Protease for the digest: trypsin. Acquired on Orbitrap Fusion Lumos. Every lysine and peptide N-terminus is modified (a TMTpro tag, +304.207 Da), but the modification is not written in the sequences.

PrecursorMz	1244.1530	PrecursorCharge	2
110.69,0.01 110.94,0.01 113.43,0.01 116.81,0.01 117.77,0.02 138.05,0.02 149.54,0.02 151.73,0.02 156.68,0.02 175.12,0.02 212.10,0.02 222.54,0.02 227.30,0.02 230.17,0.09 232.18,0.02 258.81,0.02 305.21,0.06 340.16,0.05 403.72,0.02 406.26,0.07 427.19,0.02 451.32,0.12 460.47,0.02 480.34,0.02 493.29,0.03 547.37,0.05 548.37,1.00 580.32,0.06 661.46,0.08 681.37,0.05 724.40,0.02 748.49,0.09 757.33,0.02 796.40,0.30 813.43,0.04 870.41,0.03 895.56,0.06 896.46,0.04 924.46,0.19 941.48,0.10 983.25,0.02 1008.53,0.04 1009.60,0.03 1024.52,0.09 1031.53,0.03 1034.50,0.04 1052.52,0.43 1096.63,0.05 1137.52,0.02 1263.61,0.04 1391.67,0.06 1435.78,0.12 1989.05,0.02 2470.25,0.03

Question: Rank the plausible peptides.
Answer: TSSTDQQPNQSNFSLPK, 0.99

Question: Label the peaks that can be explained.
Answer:
y2	548.37
b7	1052.52
b5	796.40
b6	924.46
y1	451.32
y10	1435.78
a7	1024.52
y4	748.49
y3	661.46
b1	406.26
b3	580.32
intact tag	305.21
b10	1391.67
y5	895.56
int QPN	340.16
y7	1096.63
b4	681.37
a6	896.46
b7-H2O	1034.50
b9	1263.61
b2	493.29
y6	1009.60
int PN	212.10
int PNQS	427.19

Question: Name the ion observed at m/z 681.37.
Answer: Peak m/z 681.37 -> b4: the first 4 residues (TSST), charge 1+.

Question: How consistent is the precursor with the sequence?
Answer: We calculate m/z 1244.1522, so the error is +0.7 ppm.

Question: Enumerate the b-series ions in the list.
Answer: b1, b2, b3, b4, b5, b6, b7, b9 and b10.

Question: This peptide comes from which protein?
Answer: Rab11 family-interacting protein 1 (Rab11fip1, Q9D620), residues 280 to 296.